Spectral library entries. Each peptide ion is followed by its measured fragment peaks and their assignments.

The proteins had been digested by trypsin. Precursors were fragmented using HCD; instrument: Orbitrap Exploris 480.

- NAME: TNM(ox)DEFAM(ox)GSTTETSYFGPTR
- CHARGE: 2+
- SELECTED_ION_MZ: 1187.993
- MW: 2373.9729
m/z;RA;assignment
175.119;0.092;y1
216.098;0.158;b2
228.980;0.062;
262.085;0.060;internal-NM(ox)
263.068;0.113;internal-M(ox)D
363.133;0.104;b3
373.219;0.141;y3
392.109;0.114;internal-M(ox)DE
430.240;0.475;y4
461.133;0.075;b4-NH3
478.160;0.142;b4
506.155;0.067;internal-NM(ox)DE
543.200;0.061;b5-CH4SO
577.309;0.283;y5
589.193;0.075;b5-H2O
590.181;0.071;b5-NH3
607.203;0.153;b5
736.257;0.072;b6-H2O
740.373;0.172;y6
754.265;0.080;b6
807.296;0.067;b7-H2O
808.280;0.058;b7-NH3
825.303;0.074;b7
827.406;0.251;y7
928.452;0.312;y8
1057.495;0.210;y9
1158.542;0.271;y10
1259.590;0.360;y11
1346.623;0.277;y12
1385.635;0.071;y13-H2O
1403.644;1.000;y13
1486.681;0.397;y14-CH4SO
1550.678;0.368;y14
1557.717;0.437;y15-CH4SO
1621.719;0.384;y15
1704.788;0.239;y16-CH4SO
1705.760;0.132;
1768.787;0.218;y16
1769.768;0.114;
1948.865;0.060;y18-CH4SO
END
Chance of being right: 99%

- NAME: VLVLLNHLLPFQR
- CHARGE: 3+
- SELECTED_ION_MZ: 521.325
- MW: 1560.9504
m/z;RA;assignment
120.081;0.077;immonium F
129.102;0.040;
136.076;0.066;
175.119;0.128;y1
185.165;1.000;a2
199.180;0.089;internal-LL-CO
213.160;0.683;b2
227.175;0.073;internal-LL
228.966;0.056;
251.150;0.061;internal-HL
252.110;0.085;internal-NH
312.229;0.041;b3
326.243;0.082;internal-LVL
348.168;0.046;
365.193;0.103;internal-LNH
450.292;0.047;
455.765;0.135;y7(2+)
478.276;0.096;internal-LLNH
504.275;0.044;y8-NH3(2+)
512.788;0.091;y8(2+)
530.276;0.046;y4-NH3
547.299;0.652;y4
549.346;0.046;
569.331;0.090;y9(2+)
577.345;0.069;
591.362;0.089;
625.873;0.178;y10(2+)
660.383;0.484;y5
662.426;0.047;
666.892;0.059;y11-NH3(2+)
675.407;0.192;y11(2+)
690.432;0.103;
716.410;0.042;
731.944;0.061;y12(2+)
773.467;0.399;y6
803.512;0.065;
815.477;0.045;
910.527;0.199;y7
1024.568;0.185;y8
1137.652;0.106;y9
END
Chance of being right: 99%

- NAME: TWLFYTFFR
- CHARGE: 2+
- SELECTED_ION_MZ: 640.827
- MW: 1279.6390
m/z;RA;assignment
120.081;0.238;immonium F
129.066;0.326;
129.102;0.059;
130.065;0.113;
132.081;0.229;
136.076;0.207;immonium Y
159.092;0.179;immonium W
175.119;0.161;y1
187.087;0.293;
200.103;0.065;
201.123;0.140;
228.965;0.078;
229.118;0.131;
244.090;0.066;
245.076;0.123;
260.139;0.842;a2
285.134;0.141;
288.134;0.775;b2
300.154;0.106;
305.161;0.077;y2-NH3
311.174;0.073;
313.186;0.078;
328.186;0.099;
357.176;0.067;
401.217;0.092;b3
428.212;0.074;
429.194;0.098;
570.303;0.144;y4
595.296;0.185;
655.303;0.115;
696.342;0.076;
733.366;0.379;y5
784.348;0.134;
824.408;0.058;
880.435;0.763;y6
939.430;0.189;
993.520;1.000;y7
1068.475;0.454;
1139.549;0.067;
1167.534;0.149;
END
Chance of being right: 99%